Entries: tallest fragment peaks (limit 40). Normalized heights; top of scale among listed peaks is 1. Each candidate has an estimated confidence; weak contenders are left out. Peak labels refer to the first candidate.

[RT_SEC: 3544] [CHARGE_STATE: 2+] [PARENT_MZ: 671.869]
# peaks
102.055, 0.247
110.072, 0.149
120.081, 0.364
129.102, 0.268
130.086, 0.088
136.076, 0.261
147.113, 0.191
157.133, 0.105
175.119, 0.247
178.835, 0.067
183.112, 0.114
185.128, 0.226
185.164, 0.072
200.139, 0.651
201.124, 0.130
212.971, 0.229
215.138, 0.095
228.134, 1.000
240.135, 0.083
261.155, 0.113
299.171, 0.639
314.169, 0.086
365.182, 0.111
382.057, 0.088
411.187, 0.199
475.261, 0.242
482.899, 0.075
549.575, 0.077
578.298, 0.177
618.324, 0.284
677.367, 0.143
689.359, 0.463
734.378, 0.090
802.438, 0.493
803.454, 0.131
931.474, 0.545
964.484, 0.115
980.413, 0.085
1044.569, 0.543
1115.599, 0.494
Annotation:
  175.12 y1
  475.26 y4
  618.32 y5
  689.36 y6
  802.44 y7
  931.47 y8
  1044.57 y9
  1115.60 y10
  228.13 b2
  299.17 b3
  200.14 a2
  157.13 LA-CO internal
  185.13 LA internal
  314.17 ALE internal
  102.06 Imm-E
Call: NLALELAE[Methyl]SNVR
ID confidence: fairly high, 90%
Other contenders: none
Formula: C57H99N17O20; Calculated monoisotopic mass: 1341.7252 Da; Bond coverage: 8 of 11; Protein match: Dehydrogenase/reductase SDR family member 4 (DHRS4, Q8SPU8); Protein positions: 196-207; Species: Bos taurus; Precursor neutral mass: 1341.723 Da; Stretches of unproven order: N1-L2, S9-V11

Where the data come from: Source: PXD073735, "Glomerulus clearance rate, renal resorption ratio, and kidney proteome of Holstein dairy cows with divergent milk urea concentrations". Species of origin: Bos taurus. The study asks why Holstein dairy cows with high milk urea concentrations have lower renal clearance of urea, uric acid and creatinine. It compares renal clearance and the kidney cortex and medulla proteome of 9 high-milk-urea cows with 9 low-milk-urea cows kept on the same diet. Sample details: strain: German Holstein; material: kidney cortex and medulla; medium: total mixed ration, 15% crude protein. Protein cleavage by trypsin. These spectra were measured on Q Exactive HF.